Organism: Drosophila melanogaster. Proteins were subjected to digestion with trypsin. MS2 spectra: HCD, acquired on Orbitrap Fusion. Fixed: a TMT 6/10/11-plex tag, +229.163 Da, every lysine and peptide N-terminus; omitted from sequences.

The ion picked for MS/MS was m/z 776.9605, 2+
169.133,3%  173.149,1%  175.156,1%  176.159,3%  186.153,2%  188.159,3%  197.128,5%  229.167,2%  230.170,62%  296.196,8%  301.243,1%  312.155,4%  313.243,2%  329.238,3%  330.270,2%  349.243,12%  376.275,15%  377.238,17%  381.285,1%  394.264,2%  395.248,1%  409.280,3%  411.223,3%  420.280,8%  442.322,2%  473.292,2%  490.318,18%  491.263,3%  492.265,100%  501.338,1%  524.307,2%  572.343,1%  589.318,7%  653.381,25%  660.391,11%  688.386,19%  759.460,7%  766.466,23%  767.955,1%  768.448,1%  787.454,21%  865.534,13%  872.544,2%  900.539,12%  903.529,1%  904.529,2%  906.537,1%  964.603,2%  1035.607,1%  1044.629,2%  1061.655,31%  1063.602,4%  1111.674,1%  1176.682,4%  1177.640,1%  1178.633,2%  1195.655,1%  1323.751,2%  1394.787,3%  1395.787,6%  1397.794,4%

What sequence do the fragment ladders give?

The precursor, m/z 776.9605 with charge state 2+, has neutral mass 1551.906 Da.

y series, reading in from the C-terminus, initial value water plus a proton (19.018):
y1 376.275: +357.257 = K(+229.16)
y2 490.318: +114.043 = N
y3 653.381: +163.063 = Y
y4 766.466: +113.085 = L/I
y5 865.534: +99.068 = V
y6 964.603: +99.069 = V
y7 1061.655: +97.052 = P
y8 1176.682: +115.027 = D
From: last y ion; to: whole peptide (MH+); difference: 376.23 = F with the terminal +229.16

b fragments, read from the N-terminus, starting with one proton (1.007):
b1 377.238: +376.231 = F with the terminal +229.16
b2 492.265: +115.027 = D
b3 589.318: +97.053 = P
b4 688.386: +99.068 = V
b5 787.454: +99.068 = V
b6 900.539: +113.085 = L/I
b7 1063.602: +163.063 = Y
b8 1177.640: +114.038 = N
Difference between MH+ less water and the last b ion: 357.26 = K(+229.16)

Answer: the peptide is FDPVVLYNK, with calculated mass 1551.907 Da. Note that the steps do not separate L from I.

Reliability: very high, 99%
Annotation: {"int(PV-CO)": 169.133, "int(PV)": 197.128, "cleaved tag": 230.170, "int(PVV)": 296.196, "int(DPV)": 312.155, "a1": 349.243, "y1": 376.275, "b1": 377.238, "int(PVVL)": 409.280, "int(DPVV)": 411.223, "y2-NH3": 473.292, "y2": 490.318, "b2": 492.265, "int(PVVLY)": 572.343, "b3": 589.318, "y3": 653.381, "a4": 660.391, "b4": 688.386, "a5": 759.460, "y4": 766.466, "parent-H2O^2": 767.955, "parent-NH3^2": 768.448, "b5": 787.454, "y5": 865.534, "a6": 872.544, "b6": 900.539, "y6": 964.603, "a7": 1035.607, "y7-NH3": 1044.629, "y7": 1061.655, "b7": 1063.602, "y8": 1176.682, "b8": 1177.640}